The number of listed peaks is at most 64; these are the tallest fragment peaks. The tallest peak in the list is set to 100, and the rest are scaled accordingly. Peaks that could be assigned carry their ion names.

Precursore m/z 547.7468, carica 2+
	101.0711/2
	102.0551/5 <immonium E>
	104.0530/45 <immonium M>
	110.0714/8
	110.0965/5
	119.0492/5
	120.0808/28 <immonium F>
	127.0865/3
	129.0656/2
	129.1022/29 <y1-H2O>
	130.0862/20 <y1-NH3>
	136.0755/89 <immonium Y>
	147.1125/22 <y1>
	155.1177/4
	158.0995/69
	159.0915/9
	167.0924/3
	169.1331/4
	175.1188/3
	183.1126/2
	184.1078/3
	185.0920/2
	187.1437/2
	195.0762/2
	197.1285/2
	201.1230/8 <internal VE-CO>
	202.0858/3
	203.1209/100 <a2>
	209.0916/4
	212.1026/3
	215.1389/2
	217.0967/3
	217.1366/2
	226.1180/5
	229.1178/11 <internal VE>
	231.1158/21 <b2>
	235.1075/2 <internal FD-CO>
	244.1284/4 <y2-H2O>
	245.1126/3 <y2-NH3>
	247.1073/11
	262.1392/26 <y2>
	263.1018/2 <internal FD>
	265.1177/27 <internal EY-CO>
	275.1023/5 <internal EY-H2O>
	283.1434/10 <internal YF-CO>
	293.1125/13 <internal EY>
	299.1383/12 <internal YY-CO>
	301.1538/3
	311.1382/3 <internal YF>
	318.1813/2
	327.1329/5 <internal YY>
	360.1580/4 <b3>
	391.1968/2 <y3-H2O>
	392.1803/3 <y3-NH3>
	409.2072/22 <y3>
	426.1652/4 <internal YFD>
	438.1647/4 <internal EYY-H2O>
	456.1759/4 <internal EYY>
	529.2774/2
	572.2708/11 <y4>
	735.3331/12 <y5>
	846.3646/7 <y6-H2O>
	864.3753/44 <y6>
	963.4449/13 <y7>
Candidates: {"MVEYYFDK": "99%"}
Monoisotopic mass: 1093.4790 Da
Mass error: +0.0 ppm
Matched intensity: 79%
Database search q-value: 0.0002
From protein: glutamate dehydrogenase [NAD(P)(+)] (bma-gdh-1.1, A0A0K0JSW1)
Protein positions: 53-60
Neutral mass: 1093.479 Da
Order not shown by the fragments: none

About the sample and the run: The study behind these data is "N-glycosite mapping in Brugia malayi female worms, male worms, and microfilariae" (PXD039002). The analysed material came from Brugia malayi. Sample conditions: material: microfilariae; time: microfilariae; treatment: PNGase F deglycosylation in 18O water; extract: total tryptic peptides (no enrichment). Protein cleavage by trypsin. Data were collected with HCD fragmentation on Q Exactive.